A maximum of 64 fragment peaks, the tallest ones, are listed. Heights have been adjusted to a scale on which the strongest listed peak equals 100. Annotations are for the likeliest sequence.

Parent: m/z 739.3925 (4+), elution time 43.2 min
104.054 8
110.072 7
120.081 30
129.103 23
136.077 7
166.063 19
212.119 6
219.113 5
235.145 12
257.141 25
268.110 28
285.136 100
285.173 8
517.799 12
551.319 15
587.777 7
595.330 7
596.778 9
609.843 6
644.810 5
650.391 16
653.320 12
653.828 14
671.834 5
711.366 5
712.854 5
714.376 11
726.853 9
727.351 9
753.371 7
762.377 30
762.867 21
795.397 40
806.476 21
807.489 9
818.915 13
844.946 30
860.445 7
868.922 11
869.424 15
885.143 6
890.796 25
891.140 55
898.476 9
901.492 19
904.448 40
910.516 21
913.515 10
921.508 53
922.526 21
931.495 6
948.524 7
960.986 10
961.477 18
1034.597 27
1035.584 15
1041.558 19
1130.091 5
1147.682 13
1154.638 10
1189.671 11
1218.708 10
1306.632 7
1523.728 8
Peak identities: Imm-M (104.054); Imm-H (110.072); Imm-F (120.081); y1-H2O (129.103); Imm-Y (136.077); y3++ (212.119); int(FA) (219.113); a2 (257.141); b2 (285.136); y9++ (517.799); y4 (551.319); y5 (650.391); b8 (753.371); y7 (806.476); b16++ (868.922); b16++ 13C (869.424); y25+++ (890.796); b17++ (904.448); y8 (921.508); b18++ (960.986); y9 (1034.597); y20++ (1130.091); y10 (1147.682); y11 (1218.708)
Best candidate: FHPGTGVGMGRDYTLFALIDGVVKFEK
Estimated confidence: fairly high
Modified residues: none | Monoisotopic mass: 2953.5160 Da | Order not shown by the fragments: F1-H2, P3-V7, M9-F16, G21-V22, F25-K27
Likely interfering peptide: LAAERGALAGMLLVDDAVYLAKPEIAER (4+), giving b10 (910.516); y8 (913.515); b11 (1041.558); b12 (1154.638)

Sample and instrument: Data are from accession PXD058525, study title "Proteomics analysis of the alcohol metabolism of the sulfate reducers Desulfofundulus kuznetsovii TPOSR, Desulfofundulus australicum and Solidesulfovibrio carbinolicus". The sample: material: cells; genotype: wild type; treatment: electron donor: ethanol; dose: 20 mM; medium: sulfate basal medium with cobalt and vitamin B12; time: mid-exponential phase. The digestion used trypsin. MS2 spectra: HCD, acquired on Orbitrap Exploris 480.